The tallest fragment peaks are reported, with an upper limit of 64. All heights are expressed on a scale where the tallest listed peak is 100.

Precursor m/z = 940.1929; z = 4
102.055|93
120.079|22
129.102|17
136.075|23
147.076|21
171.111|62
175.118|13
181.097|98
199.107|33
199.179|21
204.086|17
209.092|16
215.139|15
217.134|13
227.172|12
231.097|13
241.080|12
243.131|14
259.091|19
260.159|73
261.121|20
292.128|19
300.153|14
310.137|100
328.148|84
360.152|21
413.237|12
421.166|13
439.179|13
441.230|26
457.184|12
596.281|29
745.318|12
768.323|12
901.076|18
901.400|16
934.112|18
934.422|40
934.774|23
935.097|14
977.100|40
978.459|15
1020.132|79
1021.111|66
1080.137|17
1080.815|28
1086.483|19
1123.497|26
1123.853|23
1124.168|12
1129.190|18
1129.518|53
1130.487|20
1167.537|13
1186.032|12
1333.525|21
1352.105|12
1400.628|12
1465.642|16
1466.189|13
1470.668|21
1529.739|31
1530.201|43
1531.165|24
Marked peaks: 102.06 immonium E, 136.08 immonium Y, 147.08 y2, 217.13 a2, 260.16 y3, 300.15 internal-AVE, 310.14 internal-EPT-H2O, 328.15 internal-EPT, 360.15 b3, 413.24 internal-EIIG, 441.23 internal-PTEI, 596.28 b5, 745.32 b14++, 768.32 b7, 901.08 b25+++, 934.11 b26+++, 977.10 b27+++, 1020.13 b28+++, 1129.19 b31+++, 1129.52 b31+++ isotope, 1333.53 b12, 1400.63 b26++
Ranking:
* LMDVHGDYSAEDVGVKVDRPADEMAVEEPTEIIGA, 0.90
Molecular formula: C160H253N41O59S2 | Theoretical neutral mass: 3756.7499 Da | Error: -2.0 ppm | Explained intensity: 45% | Bond coverage: 12 of 34 | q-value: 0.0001 | Precursor neutral mass: 3756.742 Da | Residues whose order the peaks leave open: L1-D3, V4-H5, G6-D7, Y8-D12, V13-G14, V15-A25, P29-E31, G34-A35

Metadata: Species of origin: Arabidopsis thaliana. Experimental condition: strain: Col-0; material: seedling nuclei; time: 15-day-old seedlings; medium: MS medium with 1% sucrose; extract: nuclear protein extract. Proteins were cut into peptides with trypsin. Tandem mass spectra were obtained on Q Exactive Plus.